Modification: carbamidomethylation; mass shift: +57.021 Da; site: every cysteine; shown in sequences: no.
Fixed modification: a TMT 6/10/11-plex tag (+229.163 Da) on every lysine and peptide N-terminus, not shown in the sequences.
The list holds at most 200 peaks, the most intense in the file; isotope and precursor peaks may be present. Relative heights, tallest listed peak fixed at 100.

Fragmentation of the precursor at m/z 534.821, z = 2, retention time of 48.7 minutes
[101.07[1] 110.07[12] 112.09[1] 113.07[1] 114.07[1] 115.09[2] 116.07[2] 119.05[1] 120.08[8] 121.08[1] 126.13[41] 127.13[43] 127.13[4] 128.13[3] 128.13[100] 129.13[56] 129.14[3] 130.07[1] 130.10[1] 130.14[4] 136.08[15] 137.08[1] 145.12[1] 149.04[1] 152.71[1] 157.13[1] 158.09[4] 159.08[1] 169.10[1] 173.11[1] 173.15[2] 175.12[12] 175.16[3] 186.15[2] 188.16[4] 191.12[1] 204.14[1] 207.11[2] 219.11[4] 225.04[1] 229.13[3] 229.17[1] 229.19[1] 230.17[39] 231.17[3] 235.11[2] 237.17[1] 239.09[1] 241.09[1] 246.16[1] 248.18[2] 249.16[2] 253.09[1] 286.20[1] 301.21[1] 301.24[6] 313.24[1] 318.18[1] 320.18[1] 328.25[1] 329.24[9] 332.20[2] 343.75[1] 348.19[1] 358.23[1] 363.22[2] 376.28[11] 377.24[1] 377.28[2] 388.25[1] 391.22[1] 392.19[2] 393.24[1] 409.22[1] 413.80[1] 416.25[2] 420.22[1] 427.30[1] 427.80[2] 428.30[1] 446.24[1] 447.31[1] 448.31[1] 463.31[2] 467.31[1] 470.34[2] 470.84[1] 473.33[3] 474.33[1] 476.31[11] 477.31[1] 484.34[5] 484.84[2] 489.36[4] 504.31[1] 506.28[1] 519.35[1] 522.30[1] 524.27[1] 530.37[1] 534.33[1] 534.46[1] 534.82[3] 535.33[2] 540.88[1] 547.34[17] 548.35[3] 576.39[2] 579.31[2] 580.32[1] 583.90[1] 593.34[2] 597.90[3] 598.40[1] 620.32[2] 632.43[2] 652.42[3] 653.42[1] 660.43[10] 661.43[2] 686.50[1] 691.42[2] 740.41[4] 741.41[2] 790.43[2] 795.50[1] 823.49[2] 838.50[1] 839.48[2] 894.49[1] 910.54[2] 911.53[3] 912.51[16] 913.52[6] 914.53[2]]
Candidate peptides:
1) VFALYAR, 99%
Mods: only the fixed ones
Elemental formula: C49[13C]4H82N11[15N]O11
Calculated mass: 1067.6331 Da
Backbone bonds with an ion: 6 of 6
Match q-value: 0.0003
Protein: Novel protein (si:ch211-240l19.6, Q5RI59)
Precursor neutral mass: 1067.627 Da
Order taken from the database: none
Ion assignments:
175.12 y1
246.16 y2
409.22 y3
522.30 y4
593.34 y5
740.41 y6
329.24 b1
476.31 b2
547.34 b3
660.43 b4
823.49 b5
158.09 y1-NH3
229.13 y2-NH3
392.19 y3-NH3
301.24 a1
448.31 a2
519.35 a3
632.43 a4
795.50 a5
534.82 precursor++
332.20 int(FAL)
348.19 int(ALY)
112.09 R-NH3 immonium
120.08 F immonium
136.08 Y immonium
230.17 whole tag
126.13 tag reporter
127.13 tag reporter
127.13 tag reporter
128.13 tag reporter
128.13 tag reporter
129.13 tag reporter
129.14 tag reporter
130.14 tag reporter
121.08 F immonium isotope
137.08 Y immonium isotope
231.17 whole tag isotope
477.31 b2 isotope
535.33 precursor++ isotope
548.35 b3 isotope
661.43 b4 isotope
741.41 y6 isotope

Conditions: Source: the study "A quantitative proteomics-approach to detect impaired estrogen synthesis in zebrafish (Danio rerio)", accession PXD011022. The sample comes from Danio rerio. Recorded for this sample: material: testis; time: 21 days exposure. Protease: trypsin. The instrument used was Q Exactive.